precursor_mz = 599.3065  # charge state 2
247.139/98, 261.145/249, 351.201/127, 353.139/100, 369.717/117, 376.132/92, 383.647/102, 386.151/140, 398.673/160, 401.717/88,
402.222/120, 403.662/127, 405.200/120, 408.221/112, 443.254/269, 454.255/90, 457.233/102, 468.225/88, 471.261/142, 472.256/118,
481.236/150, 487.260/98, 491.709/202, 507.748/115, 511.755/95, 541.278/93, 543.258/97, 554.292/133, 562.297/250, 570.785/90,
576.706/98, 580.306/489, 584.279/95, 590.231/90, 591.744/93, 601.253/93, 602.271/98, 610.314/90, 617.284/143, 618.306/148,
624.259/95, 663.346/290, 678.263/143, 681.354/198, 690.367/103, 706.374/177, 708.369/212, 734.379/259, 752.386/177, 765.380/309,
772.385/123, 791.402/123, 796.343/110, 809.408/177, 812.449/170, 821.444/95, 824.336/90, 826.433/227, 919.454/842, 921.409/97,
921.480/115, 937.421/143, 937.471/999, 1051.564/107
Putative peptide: ATGPGPVTAGQIE
Confidence: almost certain, 99%
Modifications: none
Elemental formula: C51H84N14O19
Calculated monoisotopic mass: 1196.6037 Da
Precursor error: -4.4 ppm
Matched intensity: 43%
Bonds covered: 6 of 12
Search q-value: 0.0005
Organism: Caulobacter vibrioides
Neutral mass: 1196.598 Da
Fragment assignments: 937.471 b11; 919.454 b11-H2O; 580.306 b7; 663.346 b8-H2O; 734.379 b9-H2O; 562.297 b7-H2O; 261.145 y2; 681.354 b8; 752.386 b9; 809.408 b10; 481.236 b6; 618.306 y6; 554.292 int PVTAGQ; 351.201 int PGPV; 791.402 b10-H2O

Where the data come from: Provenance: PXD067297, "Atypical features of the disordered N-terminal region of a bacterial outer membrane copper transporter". The material is from Caulobacter vibrioides NA1000. The sample: strain: NA1000; medium: PYE. Enzyme used for proteolysis: trypsin. Acquired on timsTOF Pro.